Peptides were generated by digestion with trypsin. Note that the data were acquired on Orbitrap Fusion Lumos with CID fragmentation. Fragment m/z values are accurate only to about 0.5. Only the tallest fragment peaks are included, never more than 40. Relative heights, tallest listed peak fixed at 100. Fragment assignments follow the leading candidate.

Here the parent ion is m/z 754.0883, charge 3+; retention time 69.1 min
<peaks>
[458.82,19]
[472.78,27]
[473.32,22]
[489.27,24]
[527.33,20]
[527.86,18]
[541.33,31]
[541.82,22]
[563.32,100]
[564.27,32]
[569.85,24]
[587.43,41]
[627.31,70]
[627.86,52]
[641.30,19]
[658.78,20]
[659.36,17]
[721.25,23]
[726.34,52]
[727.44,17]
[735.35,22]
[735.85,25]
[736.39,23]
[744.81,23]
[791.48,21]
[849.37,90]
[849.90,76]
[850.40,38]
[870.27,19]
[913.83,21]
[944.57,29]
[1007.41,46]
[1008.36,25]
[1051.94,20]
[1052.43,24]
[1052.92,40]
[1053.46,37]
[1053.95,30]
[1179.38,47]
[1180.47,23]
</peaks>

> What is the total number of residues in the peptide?
Peptide length = 15 residues.

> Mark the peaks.
563.32 y4; 791.48 y6; 1007.41 y8; 1179.38 y10; 658.78 y11^2; 587.43 b1; 944.57 b4; 472.78 b4^2; 541.33 b5^2; 569.85 b6^2; 627.31 b7^2; 735.85 b9^2; 849.37 b11^2; 913.83 b12^2; 726.34 b9-H2O^2; 564.27 y4 isotope; 1008.36 y8 isotope; 1180.47 y10 isotope

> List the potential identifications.
[+229.1629]-K[+229.1629]PLFHGDSEIDQLFR, probability 99%

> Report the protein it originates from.
Cyclin-dependent kinase 1 (CDK1, P06493, Homo sapiens), residues 201 to 215 (other genes whose proteins hold it: 1).